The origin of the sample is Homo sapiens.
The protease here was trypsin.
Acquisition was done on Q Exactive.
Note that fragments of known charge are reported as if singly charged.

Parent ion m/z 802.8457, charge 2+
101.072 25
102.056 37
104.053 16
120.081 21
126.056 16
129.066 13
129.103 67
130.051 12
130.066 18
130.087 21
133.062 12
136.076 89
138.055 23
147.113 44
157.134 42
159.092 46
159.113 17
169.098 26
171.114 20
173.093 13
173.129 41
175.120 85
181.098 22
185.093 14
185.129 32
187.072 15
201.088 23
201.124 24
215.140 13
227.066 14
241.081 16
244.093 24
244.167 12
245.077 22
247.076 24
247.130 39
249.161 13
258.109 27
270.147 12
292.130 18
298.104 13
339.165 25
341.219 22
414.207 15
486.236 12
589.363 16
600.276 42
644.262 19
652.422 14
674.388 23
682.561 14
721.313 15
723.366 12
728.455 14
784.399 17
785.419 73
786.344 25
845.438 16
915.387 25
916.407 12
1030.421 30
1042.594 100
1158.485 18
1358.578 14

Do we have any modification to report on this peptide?
No modification to report.

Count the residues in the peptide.
Peptide length = 14 residues.

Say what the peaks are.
{"247.130": "y2 +LD", "414.207": "b4", "600.276": "b6 +GE", "786.344": "b7 +W", "915.387": "b8 +E", "1030.421": "b9 +D", "1158.485": "b10 +Q", "644.262": "b11^2 +E", "1358.578": "b12 +A", "101.072": "immonium Q", "102.056": "immonium E", "159.092": "immonium W"}

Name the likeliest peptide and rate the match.
GRAEGEWEDQEALD, 99%

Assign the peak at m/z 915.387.
The peak at m/z 915.387 is the ion b8, which here means the first 8 residues (GRAEGEWE), charge 1+.